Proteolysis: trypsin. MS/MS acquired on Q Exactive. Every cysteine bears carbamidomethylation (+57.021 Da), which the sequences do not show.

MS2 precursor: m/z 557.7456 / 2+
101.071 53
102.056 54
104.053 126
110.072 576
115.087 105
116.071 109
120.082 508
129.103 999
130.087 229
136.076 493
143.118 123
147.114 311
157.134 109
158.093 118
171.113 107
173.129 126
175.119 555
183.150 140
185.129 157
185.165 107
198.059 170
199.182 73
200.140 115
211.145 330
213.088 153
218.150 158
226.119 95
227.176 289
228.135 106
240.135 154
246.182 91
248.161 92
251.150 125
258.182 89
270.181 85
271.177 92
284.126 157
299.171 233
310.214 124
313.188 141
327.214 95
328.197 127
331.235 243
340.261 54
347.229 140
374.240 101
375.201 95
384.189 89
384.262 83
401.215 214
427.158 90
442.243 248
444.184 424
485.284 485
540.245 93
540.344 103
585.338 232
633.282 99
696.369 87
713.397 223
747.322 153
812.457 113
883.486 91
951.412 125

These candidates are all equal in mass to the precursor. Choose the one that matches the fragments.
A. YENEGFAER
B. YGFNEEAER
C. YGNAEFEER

Answer B: YGFNEEAER. Compare the matched b and y ions: 3 for A, 5 for B and 2 for C.

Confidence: 0.99
Peak identities: y1 175.119, imm. F 120.082, imm. Y 136.076, y6 747.322, y8 951.412, y1-NH3 158.093, y5 633.282, y3 375.201, imm. E 102.056